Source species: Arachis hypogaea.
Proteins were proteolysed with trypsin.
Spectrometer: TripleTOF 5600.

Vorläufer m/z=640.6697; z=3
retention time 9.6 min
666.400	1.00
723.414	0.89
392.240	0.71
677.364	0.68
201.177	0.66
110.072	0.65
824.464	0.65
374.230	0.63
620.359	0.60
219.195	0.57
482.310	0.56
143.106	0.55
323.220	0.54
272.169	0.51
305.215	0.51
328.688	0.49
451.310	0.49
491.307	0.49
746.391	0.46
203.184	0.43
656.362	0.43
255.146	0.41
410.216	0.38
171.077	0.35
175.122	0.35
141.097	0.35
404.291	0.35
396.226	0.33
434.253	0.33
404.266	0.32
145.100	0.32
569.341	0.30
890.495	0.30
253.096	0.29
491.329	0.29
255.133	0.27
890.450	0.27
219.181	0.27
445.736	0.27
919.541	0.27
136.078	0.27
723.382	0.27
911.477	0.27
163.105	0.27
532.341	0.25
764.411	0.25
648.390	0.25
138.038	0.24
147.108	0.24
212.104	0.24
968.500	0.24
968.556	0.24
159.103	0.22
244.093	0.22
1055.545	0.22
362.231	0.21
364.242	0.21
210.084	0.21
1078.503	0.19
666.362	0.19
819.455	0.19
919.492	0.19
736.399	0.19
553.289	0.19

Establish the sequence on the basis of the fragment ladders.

The precursor is at m/z 640.6697, its charge is 3+, and its neutral mass is 1918.987 Da.

y ladder, read from the C-terminal end, beginning with water plus a proton (19.018):
y1 175.122: +156.104 = R
y2 272.169: +97.047 = P
y4 482.310: +210.141 = a gap that may be L/I + P (this step gives no order)
y5 569.341: +87.031 = S
y6 666.400: +97.059 = P
y7 723.414: +57.014 = G
y8 824.464: +101.050 = T
y9 911.477: +87.013 = S
y10 968.500: +57.023 = G
y11 1055.545: +87.045 = S
From: last y ion; to: whole peptide (MH+); difference: 864.45 = a gap, not read here

The b series goes from the N-terminus, and its starting value is a proton (1.007):
b1 392.240: +391.233 = S with the terminal +304.21
b2 491.307: +99.067 = V
b3 620.359: +129.052 = E
b4 677.364: +57.005 = G
b5 764.411: +87.047 = S

Across the two ladders, b 764.411 to the complement of y 1055.545: 101.05 = T

The steps fix (itraq8)-SVEGSTSGSTGPS<210.141>PR, where a mass stands for residues that they leave open.

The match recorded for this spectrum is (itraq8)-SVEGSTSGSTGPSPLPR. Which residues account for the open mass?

- PL: calculated 210.137, observed 210.141
The peptide's calculated mass is 1918.990 Da.

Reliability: firm, 99%
Annotated peaks: 175.12 (y1) | 255.15 (y2-NH3) | 272.17 (y2) | 392.24 (b1) | 482.31 (y4) | 491.31 (b2) | 569.34 (y5) | 620.36 (b3) | 648.39 (y6-H2O) | 666.40 (y6) | 677.36 (b4) | 723.41 (y7) | 746.39 (b5-H2O) | 764.41 (b5) | 824.46 (y8) | 911.48 (y9) | 968.50 (y10) | 1055.55 (y11)